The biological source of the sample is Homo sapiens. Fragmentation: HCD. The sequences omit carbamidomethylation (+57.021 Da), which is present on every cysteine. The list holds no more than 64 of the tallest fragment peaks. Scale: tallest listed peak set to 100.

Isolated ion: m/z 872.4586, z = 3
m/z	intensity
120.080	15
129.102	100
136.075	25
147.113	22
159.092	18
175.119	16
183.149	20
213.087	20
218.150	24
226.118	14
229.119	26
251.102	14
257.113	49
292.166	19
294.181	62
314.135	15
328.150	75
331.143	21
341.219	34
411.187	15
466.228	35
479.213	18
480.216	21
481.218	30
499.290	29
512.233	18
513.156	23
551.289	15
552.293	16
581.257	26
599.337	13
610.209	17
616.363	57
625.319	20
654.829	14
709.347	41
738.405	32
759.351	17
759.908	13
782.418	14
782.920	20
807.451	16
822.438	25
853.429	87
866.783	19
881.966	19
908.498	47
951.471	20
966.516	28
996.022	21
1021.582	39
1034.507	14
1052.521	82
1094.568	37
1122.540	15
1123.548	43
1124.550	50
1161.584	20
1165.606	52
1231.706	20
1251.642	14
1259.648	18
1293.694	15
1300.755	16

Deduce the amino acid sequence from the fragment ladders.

The precursor, m/z 872.4586 with charge state 3+, has neutral mass 2614.354 Da.

Take water plus a proton (19.018) as the start and read the y series from the C-terminus:
y1 147.113: +128.095 = K
y2 294.181: +147.068 = F
y4 466.228: +172.047 = a gap, perhaps D + G
y5 581.257: +115.029 = D
y6 709.347: +128.090 = K
y7 822.438: +113.091 = L/I
y8 951.471: +129.033 = E
y9 1052.521: +101.050 = T
y10 1165.606: +113.085 = L/I
y11 1293.694: +128.088 = K
Last y ion to MH+: 1321.67 = a stretch that the mass alone does not identify

b series, N-terminal end first, starting from the mass of a proton (1.007):
b(n) 411.187: +410.180 = a stretch that the mass alone does not identify
b(n) 512.233: +101.046 = T
b(n) 625.319: +113.086 = L/I
b(n) 738.405: +113.086 = L/I
b(n) 853.429: +115.024 = D
b(n) 966.516: +113.087 = L/I
b(n) 1094.568: +128.052 = Q

From b 1094.568, y 1293.694 and the neutral mass: 228.11 = a gap, perhaps D + L/I, or E + V, or M + P

These steps get as far as <410.180>TLLDLQ<228.11>KLTELKD<172.047>FK, leaving the gaps open. Read L as L or I.

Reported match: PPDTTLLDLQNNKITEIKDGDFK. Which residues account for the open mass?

PPDT weighs 410.180, for the gap of 410.180.
NN weighs 228.086, for the gap of 228.11.
GD weighs 172.048, for the gap of 172.047.
The whole peptide comes to 2614.349 Da, against 2614.354 measured.

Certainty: near certain, 99%
Annotation:
  129.102 y1-18
  853.429 b8
  1052.521 y9
  294.181 y2
  1165.606 y10
  709.347 y6
  1094.568 b10
  466.228 y4
  738.405 b7
  966.516 b9
  581.257 y5
  229.119 internal LD
  822.438 y7
  147.113 y1
  996.022 y17^2
  1161.584 b21^2
  782.920 b14^2 iso1
  625.319 b6
  951.471 y8
  213.087 internal PD
  881.966 y15^2
  866.783 prec-17^3
  1259.648 y22^2
  512.233 b5
  120.080 immonium F
  1293.694 y11
  411.187 b4
  314.135 internal PDT
  1034.507 y9-18
  782.418 b14^2